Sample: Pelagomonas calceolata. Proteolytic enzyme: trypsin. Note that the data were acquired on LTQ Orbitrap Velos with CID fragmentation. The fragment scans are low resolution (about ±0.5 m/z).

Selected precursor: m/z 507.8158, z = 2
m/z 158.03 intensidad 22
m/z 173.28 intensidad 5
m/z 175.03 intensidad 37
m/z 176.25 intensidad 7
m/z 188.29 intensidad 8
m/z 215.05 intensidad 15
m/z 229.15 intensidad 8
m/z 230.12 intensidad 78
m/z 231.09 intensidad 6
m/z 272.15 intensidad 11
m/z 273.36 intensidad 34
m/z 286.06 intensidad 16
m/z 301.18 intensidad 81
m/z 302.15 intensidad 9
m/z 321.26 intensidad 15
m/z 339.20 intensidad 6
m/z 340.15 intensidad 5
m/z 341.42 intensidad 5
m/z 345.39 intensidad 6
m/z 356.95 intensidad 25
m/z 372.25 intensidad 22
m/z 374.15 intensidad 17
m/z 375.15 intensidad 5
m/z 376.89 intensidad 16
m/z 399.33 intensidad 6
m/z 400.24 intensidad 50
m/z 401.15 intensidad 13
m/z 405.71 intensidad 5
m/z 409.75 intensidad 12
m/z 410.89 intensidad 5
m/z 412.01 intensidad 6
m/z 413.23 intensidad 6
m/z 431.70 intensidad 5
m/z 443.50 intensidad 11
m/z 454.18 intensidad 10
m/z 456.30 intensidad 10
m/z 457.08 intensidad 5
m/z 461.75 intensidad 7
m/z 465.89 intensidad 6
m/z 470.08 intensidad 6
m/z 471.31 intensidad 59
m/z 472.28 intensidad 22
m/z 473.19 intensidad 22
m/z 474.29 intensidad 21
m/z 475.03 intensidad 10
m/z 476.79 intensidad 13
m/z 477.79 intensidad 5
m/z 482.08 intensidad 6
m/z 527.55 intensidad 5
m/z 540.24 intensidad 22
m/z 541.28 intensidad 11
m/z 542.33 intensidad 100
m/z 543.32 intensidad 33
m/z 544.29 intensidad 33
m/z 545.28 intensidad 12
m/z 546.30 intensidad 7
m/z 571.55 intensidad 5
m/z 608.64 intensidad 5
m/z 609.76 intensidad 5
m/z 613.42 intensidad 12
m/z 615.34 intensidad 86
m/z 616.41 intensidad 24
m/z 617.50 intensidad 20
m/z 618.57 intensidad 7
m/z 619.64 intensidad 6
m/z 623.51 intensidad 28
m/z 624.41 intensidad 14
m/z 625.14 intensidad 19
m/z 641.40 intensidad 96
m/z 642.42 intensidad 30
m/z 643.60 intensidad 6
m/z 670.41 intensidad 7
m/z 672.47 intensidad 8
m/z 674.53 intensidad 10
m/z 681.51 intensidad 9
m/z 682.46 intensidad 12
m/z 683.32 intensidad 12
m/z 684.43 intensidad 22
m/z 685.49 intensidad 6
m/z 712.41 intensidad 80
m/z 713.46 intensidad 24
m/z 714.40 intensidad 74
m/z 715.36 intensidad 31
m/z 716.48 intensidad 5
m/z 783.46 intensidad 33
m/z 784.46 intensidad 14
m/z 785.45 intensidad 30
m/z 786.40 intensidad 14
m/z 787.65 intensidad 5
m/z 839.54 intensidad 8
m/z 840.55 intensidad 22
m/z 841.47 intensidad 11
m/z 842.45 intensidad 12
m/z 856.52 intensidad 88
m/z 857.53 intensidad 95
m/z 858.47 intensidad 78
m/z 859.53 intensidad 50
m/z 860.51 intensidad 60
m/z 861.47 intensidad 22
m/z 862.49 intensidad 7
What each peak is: y1 +R = 175.03; y4 +AAG = 374.15; y6 +AV = 544.29; y7 +A = 615.34; y8 +V = 714.40; b1 +[+229.1629]-A = 301.18; b2 +V = 400.24; b3 +A = 471.31; b4 +A = 542.33; b5 +V = 641.40; b6 +A = 712.41; b7 +A = 783.46; b8 +G = 840.55; y1-NH3 = 158.03; y2-NH3 = 215.05; a2 = 372.25; a5 = 613.42; y4 iso1 = 375.15; b2 iso1 = 401.15; b3 iso1 = 472.28; b4 iso1 = 543.32; y6 iso1 = 545.28; y7 iso1 = 616.41; b5 iso1 = 642.42; b6 iso1 = 713.46; y8 iso1 = 715.36; b7 iso1 = 784.46; b8 iso1 = 841.47
Peptide candidates:
1. [+229.1629]-AVAAVAAGR: 99%
Molecular formula: C41[13C]4H80N13[15N]O12
Monoisotopic mass: 1013.6185 Da
Error: -1.4 ppm
Bond coverage: 8 of 8
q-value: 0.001
Protein: 3-isopropylmalate dehydratase (PCAL00307_LOCUS10087, A0A7S4E7L2)
Protein positions: 406-414
Species: Pelagomonas calceolata
Residues the ladder does not order: none